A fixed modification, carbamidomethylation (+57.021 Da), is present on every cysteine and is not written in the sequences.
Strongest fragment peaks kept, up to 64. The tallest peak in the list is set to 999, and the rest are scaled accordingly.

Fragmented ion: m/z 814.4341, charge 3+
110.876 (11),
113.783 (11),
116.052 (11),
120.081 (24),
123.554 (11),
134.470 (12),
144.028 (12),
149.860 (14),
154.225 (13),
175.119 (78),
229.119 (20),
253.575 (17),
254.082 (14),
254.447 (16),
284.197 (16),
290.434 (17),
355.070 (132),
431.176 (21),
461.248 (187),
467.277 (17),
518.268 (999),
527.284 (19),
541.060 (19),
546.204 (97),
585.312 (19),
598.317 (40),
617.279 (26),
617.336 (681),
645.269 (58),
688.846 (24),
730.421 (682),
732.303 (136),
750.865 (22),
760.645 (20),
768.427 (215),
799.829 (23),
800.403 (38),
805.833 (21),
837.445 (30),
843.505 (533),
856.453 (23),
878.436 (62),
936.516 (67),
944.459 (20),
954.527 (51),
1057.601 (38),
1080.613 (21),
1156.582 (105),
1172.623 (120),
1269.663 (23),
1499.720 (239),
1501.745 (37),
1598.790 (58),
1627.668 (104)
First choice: VALQDAGLSVSDIN[Deamidated]DVILVGGQTR, probability 0.99
Precursor error: -0.2 ppm
Observed mass: 2440.280 Da
Stretches of unproven order: V1-L3, Q4-D5, G7-L8, S9-V10, S11-D12, G21-T23
Peak identities: y1 (175.119), y4 (461.248), y5 (518.268), y6 (617.336), y7 (730.421), y8 (843.505), y10 (1057.601), y11 (1172.623), y16^2 (837.445), b3 (284.197), b5 (527.284), b6 (598.317), b8 (768.427), b10 (954.527), b12 (1156.582), b13 (1269.663), b15 (1499.720), b16 (1598.790), b10-H2O (936.516), internal DI (229.119), internal SDIN[Deamidated] (431.176)

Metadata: Cleaved with trypsin. MS used: Orbitrap Fusion Lumos. Note that fragments of known charge are reported as if singly charged.